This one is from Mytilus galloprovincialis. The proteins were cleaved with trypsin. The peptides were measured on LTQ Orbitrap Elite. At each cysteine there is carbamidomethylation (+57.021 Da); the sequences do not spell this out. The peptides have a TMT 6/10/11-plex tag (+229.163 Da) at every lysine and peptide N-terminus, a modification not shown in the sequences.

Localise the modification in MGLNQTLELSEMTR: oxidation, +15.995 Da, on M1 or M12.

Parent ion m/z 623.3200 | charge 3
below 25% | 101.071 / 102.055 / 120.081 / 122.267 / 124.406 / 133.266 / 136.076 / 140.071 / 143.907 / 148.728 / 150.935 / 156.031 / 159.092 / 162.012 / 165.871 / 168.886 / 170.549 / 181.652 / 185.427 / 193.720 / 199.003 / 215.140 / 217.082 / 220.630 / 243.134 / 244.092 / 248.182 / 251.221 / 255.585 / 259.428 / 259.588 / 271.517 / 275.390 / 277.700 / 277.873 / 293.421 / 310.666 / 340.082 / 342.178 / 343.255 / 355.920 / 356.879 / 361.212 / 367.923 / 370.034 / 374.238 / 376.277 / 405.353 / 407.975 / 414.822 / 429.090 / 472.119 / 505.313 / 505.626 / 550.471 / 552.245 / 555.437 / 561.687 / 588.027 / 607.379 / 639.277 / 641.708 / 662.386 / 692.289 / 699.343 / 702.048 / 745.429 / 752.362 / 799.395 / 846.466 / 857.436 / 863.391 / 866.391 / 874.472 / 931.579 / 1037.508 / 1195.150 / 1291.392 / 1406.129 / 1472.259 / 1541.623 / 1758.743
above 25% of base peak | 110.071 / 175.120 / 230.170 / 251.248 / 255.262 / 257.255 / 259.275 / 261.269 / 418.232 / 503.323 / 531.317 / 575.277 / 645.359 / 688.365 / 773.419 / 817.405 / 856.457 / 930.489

Agreement with b2 at 418.232, b3 at 531.317 and b4 at 645.359 is found for M12 but not for M1. MGLNQTLELSEM[Oxidation]TR, with M12 as the site.

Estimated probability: 99%
Marked peaks: y1 = 175.120, y4 = 552.245, y5 = 639.277, y6 = 752.362, b1 = 361.212, b2 = 418.232, b3 = 531.317, b4 = 645.359, b5 = 773.419, b6 = 874.472, y5-CH4SO = 575.277, y6-CH4SO = 688.365, y7-CH4SO = 817.405, y7-H2O = 863.391, y8-CH4SO = 930.489, b6-H2O = 856.457, b6-NH3 = 857.436, a3 = 503.323, a5 = 745.429, a6 = 846.466, imm(Q) = 101.071, imm(E) = 102.055, whole tag = 230.170